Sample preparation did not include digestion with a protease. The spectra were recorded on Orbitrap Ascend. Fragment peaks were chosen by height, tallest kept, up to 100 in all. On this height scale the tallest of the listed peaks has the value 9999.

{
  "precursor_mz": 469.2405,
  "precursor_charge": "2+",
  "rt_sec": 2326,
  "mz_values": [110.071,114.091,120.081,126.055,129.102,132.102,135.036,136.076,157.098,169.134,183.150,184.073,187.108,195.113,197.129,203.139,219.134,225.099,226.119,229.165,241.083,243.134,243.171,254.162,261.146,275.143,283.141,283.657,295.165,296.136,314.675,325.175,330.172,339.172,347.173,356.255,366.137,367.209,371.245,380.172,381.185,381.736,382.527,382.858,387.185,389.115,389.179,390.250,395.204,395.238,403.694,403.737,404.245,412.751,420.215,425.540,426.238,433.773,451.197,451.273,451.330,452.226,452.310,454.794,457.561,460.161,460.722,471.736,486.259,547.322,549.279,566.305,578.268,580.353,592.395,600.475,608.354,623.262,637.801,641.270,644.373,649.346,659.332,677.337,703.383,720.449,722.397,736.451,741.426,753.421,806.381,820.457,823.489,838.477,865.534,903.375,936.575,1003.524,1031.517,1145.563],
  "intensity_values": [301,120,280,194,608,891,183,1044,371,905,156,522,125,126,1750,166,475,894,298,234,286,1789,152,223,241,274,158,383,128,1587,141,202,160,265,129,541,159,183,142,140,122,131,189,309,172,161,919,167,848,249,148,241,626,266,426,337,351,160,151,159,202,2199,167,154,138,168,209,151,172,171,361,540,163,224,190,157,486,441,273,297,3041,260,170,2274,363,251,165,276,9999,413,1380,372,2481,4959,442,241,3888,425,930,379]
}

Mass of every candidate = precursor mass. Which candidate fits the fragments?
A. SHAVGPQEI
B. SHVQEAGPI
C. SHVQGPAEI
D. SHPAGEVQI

(A)

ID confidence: confident, 99%
Labelled peaks: 110.071 (H immonium), 114.091 (y1-H2O), 132.102 (y1), 225.099 (b2), 243.134 (y2-H2O), 261.146 (y2), 275.143 (b6^2+), 283.141 (GPQ internal), 296.136 (b3), 339.172 (b7^2+), 367.209 (a4), 395.204 (b4), 403.694 (b8^2+), 452.226 (b5), 486.259 (y4), 549.279 (b6), 649.346 (a7), 659.332 (b7-H2O), 677.337 (b7), 806.381 (b8)